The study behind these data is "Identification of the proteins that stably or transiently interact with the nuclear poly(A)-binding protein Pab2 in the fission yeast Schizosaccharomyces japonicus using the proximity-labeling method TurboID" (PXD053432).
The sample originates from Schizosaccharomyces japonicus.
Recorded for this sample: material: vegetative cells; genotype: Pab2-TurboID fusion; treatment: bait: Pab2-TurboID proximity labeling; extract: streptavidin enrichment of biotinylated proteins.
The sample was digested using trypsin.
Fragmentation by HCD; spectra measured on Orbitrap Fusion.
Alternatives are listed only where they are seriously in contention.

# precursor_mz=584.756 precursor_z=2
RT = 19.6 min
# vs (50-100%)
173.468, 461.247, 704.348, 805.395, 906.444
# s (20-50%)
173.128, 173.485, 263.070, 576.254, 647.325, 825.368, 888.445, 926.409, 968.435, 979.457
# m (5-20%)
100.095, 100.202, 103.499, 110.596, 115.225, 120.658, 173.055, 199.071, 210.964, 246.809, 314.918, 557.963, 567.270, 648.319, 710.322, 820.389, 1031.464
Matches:
1. M(ox)DTTGWSQAR	99%
Mods: oxidation on M1
Theoretical neutral mass: 1167.4979 Da
Bonds covered: 5 of 9
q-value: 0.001
Precursor neutral mass: 1167.497 Da
Stretches of unproven order: M1-D2, S7-R10
Interpreted peaks: 805.395 -> y7, 704.348 -> y6, 906.444 -> y8, 461.247 -> y4, 263.070 -> b2, 647.325 -> y5, 199.071 -> b2-CH4SO